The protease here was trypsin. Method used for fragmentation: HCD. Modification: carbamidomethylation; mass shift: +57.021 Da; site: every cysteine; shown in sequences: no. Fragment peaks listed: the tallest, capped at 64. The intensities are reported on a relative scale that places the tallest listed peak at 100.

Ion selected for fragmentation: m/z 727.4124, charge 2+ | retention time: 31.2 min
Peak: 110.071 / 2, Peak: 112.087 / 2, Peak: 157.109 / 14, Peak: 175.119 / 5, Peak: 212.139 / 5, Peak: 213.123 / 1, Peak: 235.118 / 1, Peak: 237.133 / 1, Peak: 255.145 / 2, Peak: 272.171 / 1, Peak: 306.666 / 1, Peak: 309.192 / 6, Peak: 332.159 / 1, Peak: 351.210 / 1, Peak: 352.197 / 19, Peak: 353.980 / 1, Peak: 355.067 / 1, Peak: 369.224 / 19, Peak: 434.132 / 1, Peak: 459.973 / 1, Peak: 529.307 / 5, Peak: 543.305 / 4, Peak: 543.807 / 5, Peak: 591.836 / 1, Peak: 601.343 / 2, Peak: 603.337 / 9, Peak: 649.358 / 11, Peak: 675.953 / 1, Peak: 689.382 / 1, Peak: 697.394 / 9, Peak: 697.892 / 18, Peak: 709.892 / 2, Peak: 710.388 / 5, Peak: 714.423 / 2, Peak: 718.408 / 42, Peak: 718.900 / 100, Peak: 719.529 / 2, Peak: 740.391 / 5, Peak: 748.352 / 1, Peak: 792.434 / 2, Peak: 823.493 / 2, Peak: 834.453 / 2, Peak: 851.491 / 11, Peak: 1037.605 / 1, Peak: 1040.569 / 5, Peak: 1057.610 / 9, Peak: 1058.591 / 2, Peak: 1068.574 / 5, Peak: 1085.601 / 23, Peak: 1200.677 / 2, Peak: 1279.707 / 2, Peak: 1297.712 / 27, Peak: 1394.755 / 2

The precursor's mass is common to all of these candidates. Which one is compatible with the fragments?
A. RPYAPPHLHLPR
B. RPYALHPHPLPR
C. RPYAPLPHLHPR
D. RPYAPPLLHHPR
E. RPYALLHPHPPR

E: RPYALLHPHPPR. Counting the matched b and y ions gives 8 for A, 9 for B, 8 for C, 8 for D and 16 for E.

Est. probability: 0.99
Assignments: 110.071 = Imm-H; 112.087 = Imm-R-NH3; 157.109 = y1-H2O; 175.119 = y1; 235.118 = int(HP); 237.133 = b2-NH3; 255.145 = y2-NH3; 272.171 = y2; 332.159 = int(PYA); 352.197 = y3-NH3; 369.224 = y3; 543.305 = b9^2+; 543.807 = b9^2+ isotope; 591.836 = b10^2+; 601.343 = b5; 603.337 = y5; 649.358 = y11^2+; 697.394 = b6-NH3; 714.423 = b6; 718.408 = prec-H2O^2+; 718.900 = prec-NH3^2+; 740.391 = y6; 823.493 = a7; 834.453 = b7-NH3; 851.491 = b7; 1037.605 = y9; 1057.610 = a9; 1068.574 = b9-NH3; 1085.601 = b9; 1200.677 = y10; 1279.707 = b11; 1297.712 = y11